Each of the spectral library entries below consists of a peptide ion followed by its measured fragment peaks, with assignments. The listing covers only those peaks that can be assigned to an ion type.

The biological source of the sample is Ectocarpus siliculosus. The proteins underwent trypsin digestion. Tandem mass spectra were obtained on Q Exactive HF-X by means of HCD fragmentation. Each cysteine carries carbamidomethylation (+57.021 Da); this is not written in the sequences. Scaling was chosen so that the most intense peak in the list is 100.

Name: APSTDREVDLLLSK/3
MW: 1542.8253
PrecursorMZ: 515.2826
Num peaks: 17
129.103 43 y1-H2O
130.087 16 y1-NH3
141.102 35 a2
147.113 24 y1
169.097 19 b2
216.137 8 y2-H2O
234.145 44 y2
347.230 16 y3
491.604 81 y13+++
536.820 6 y9++
573.397 10 y5
585.337 9 y10-H2O++
594.336 6 y10++
644.859 23 y11++
679.374 13 y12-H2O++
688.374 100 y12++
736.900 22 y13++
Match confidence: 99%

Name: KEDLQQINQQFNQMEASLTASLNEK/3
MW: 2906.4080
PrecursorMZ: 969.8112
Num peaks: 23
243.109 28 int(NQ)
390.198 32 y3
503.287 25 y4
590.315 55 y5
614.314 30 b5
661.352 46 y6
742.376 36 b6
744.383 22 y7-H2O
762.401 99 y7
807.894 30 b13++
855.457 79 b7
873.420 23 b14++
875.487 41 y8
962.515 89 y9
1033.552 96 y10
1097.561 31 b9
1144.599 24 y11-H2O
1162.592 100 y11
1225.619 38 b10
1293.639 84 y12
1372.690 27 b11
1421.703 24 y13
1535.749 27 y14
Match confidence: 99%